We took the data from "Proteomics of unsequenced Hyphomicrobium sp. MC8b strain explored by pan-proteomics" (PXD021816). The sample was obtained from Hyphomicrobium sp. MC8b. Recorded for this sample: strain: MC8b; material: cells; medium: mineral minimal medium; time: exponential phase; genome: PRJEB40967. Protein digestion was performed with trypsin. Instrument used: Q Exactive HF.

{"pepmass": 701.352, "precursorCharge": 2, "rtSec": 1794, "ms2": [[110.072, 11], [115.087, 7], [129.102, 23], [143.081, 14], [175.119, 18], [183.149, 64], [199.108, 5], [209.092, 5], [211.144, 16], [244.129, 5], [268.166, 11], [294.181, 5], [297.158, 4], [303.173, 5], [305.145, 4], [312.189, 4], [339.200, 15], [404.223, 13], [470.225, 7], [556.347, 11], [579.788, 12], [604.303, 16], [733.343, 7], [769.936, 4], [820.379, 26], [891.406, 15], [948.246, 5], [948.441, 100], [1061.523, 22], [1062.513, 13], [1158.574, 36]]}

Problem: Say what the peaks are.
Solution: 948.44 [y10]; 183.15 [internal PL-28]; 1158.57 [y12]; 820.38 [y8]; 1061.52 [y11]; 175.12 [y1]; 211.14 [internal PL]; 604.30 [y6]; 891.41 [y9]; 339.20 [internal PLGA]; 143.08 [b2]; 404.22 [y4]; 579.79 [y12^2]; 268.17 [internal PLG]; 733.34 [y7]; 115.09 [a2]; 199.11 [internal TP]; 244.13 [b3]; 303.17 [y3]; 294.18 [internal TPL-18]; 312.19 [internal TPL]

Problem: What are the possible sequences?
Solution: AATPLGASEAETGAR
Estimated confidence: 99%
Lower-ranked matches: n/a

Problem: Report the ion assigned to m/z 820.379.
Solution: m/z 820.379 is assigned as y8, that is, the last 8 residues (SEAETGAR), charge 1+.

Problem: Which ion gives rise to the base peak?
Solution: Peak m/z 948.441 -> y10: the last 10 residues (GASEAETGAR), charge 1+.

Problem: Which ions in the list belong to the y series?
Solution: y1, y3, y4, y6, y7, y8, y9, y10, y11 and y12.

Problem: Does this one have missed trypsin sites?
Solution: No, none.